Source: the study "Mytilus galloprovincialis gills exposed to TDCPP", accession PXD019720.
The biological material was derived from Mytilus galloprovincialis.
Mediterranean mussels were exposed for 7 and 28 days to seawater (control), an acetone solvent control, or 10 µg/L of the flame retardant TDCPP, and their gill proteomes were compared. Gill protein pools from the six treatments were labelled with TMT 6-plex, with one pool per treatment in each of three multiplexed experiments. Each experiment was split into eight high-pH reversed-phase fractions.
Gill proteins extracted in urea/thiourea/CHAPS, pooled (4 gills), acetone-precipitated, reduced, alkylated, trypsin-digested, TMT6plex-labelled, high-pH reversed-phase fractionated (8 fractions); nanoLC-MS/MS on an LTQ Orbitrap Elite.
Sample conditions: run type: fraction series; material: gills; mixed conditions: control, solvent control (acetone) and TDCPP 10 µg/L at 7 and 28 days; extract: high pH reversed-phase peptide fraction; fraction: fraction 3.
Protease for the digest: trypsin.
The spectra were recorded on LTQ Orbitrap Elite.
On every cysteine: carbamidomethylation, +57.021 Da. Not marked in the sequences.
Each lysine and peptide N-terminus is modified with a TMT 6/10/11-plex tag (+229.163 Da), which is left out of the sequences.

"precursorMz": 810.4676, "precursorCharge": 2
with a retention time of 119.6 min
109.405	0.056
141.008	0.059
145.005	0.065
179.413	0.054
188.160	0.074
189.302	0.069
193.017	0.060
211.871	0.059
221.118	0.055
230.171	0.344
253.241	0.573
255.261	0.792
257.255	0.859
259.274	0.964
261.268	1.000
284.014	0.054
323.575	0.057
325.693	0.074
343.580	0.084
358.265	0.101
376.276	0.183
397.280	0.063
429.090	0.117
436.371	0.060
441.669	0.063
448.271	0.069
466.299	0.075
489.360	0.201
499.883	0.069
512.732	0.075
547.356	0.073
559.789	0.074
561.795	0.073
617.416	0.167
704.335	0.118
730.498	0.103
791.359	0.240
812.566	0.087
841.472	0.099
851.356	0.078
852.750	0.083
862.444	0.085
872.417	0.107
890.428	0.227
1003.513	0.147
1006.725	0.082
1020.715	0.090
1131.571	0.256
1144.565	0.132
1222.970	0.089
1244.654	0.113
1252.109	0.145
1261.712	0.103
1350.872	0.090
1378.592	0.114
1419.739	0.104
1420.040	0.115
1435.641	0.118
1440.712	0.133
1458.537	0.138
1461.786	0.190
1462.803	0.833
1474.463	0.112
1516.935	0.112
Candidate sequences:
#1 EESESVLQLK, confident, 99%
Mods: only the fixed ones; Formula: C65[13C]8H124N14[15N]2O24; Theoretical neutral mass: 1618.9183 Da; Precursor mass error: +1.4 ppm; Share of listed intensity explained: 21%; Bonds covered: 7 of 9; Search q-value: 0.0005; Organism: Mytilus galloprovincialis; Observed mass: 1618.921 Da
Ions assigned: 376.28 is y1, 489.36 is y2, 617.42 is y3, 730.50 is y4, 1261.71 is y9, 704.34 is b4, 791.36 is b5, 890.43 is b6, 1003.51 is b7, 1131.57 is b8, 1244.65 is b9, 358.27 is y1-H2O, 872.42 is b6-H2O, 230.17 is intact tag